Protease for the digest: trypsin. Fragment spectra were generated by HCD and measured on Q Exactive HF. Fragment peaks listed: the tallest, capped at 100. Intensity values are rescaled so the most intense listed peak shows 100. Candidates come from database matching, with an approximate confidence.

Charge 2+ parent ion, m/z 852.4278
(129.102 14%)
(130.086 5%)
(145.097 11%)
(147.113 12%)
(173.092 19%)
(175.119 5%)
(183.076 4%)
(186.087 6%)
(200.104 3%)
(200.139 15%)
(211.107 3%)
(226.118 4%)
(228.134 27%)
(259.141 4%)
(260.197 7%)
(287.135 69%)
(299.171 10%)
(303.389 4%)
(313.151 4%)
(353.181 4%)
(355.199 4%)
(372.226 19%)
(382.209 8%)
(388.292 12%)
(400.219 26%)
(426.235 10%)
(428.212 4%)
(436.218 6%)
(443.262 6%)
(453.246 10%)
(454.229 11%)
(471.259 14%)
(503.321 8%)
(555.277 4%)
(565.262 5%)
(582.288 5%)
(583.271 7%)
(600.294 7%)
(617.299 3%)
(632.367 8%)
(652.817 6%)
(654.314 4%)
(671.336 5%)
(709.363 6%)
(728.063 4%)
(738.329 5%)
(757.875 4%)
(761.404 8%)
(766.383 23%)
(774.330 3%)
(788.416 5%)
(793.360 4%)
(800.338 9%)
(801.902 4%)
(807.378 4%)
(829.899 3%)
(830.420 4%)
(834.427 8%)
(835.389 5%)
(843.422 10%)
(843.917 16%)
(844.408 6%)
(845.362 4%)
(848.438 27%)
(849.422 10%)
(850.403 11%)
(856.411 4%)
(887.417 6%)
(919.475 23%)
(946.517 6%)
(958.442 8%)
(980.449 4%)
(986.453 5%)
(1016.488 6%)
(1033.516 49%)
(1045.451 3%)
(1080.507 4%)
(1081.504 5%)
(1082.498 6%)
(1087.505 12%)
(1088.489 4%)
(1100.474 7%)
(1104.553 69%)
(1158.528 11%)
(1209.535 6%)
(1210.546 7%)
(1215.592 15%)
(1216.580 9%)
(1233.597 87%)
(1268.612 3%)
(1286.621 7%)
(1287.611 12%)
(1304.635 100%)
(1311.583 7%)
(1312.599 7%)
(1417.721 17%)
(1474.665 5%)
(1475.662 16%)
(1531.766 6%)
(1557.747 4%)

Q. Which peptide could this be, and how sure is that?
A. TANLAEANASEEDKIK, almost certain, 99%

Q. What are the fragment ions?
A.
y1	147.113
y2	260.197
y3	388.292
y4	503.321
y5	632.367
y6	761.404
y7	848.438
y8	919.475
y9	1033.516
y10	1104.553
y11	1233.597
y11^2	617.299
y12	1304.635
y12^2	652.817
y13	1417.721
y13^2	709.363
y14	1531.766
y14^2	766.383
y15^2	801.902
b2	173.092
b3	287.135
b4	400.219
b5	471.259
b6	600.294
b7	671.336
b9	856.411
b15	1557.747
y1-18	129.102
y1-17	130.086
y7-18	830.420
y9-17	1016.488
y11-18	1215.592
y11-17	1216.580
y12-18	1286.621
y12-17	1287.611
y14-17^2	757.875
b4-18	382.209
b5-18	453.246
b5-17	454.229
b6-18	582.288
b6-17	583.271
b7-17	654.314
a2	145.097
a3	259.141
a4	372.226
a5	443.262
p-18^2	843.422
p-17^2	843.917
internal-AN	186.087
internal-NL-28	200.139
internal-NL	228.134
internal-ANL	299.171
internal-NLAE	428.212

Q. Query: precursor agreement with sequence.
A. Calculated m/z 852.4260 implies an error of +2.2 ppm.